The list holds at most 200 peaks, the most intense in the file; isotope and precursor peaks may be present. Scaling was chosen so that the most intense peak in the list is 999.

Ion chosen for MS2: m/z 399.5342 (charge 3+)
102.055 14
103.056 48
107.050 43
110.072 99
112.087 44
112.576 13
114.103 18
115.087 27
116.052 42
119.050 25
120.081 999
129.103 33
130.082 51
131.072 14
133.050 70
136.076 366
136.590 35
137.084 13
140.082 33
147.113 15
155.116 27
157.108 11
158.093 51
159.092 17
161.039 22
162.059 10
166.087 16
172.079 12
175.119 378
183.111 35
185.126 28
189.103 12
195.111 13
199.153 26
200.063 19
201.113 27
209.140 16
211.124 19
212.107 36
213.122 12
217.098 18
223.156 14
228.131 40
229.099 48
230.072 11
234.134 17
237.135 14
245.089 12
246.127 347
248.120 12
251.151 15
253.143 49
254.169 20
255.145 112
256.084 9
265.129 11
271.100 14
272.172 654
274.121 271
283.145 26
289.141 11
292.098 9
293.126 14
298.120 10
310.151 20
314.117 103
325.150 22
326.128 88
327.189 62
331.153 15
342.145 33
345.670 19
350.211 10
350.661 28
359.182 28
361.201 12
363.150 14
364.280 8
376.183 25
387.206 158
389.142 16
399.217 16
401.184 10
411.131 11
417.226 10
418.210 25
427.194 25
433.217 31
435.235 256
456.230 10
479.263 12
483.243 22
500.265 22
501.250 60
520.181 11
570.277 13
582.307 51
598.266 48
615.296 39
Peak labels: 175.119 (y(1)), 272.172 (y(2)), 136.590 (y(2)²⁺), 435.235 (y(3)), 582.307 (y(4)), 274.121 (b(2)), 387.206 (b(3)), 501.250 (b(4)), 615.296 (b(5)), 157.108 (y(1)-H2O), 158.093 (y(1)-NH3), 255.145 (y(2)-NH3), 417.226 (y(3)-H2O), 418.210 (y(3)-NH3), 283.145 (y(4)-NH3²⁺), 483.243 (b(4)-H2O), 598.266 (b(5)-NH3), 246.127 (a(2)), 112.087 (Imm-R-NH3), 120.081 (Imm-F), 136.076 (Imm-Y)
Match: C(cam)LLNNFYPR
Certainty: very strong, 99%
Elemental formula: C54H81N15O14S; Share of listed intensity explained: 67%; Bond coverage: 7 of 8; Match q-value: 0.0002; Precursor neutral mass: 1195.581 Da; Termini: one end was not made by the enzyme; Order not shown by the fragments: C1-L2

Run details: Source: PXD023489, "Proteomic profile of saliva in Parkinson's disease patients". Species of origin: Homo sapiens. Sample details: material: saliva. Digestion enzyme: trypsin. Acquisition was done on Q Exactive.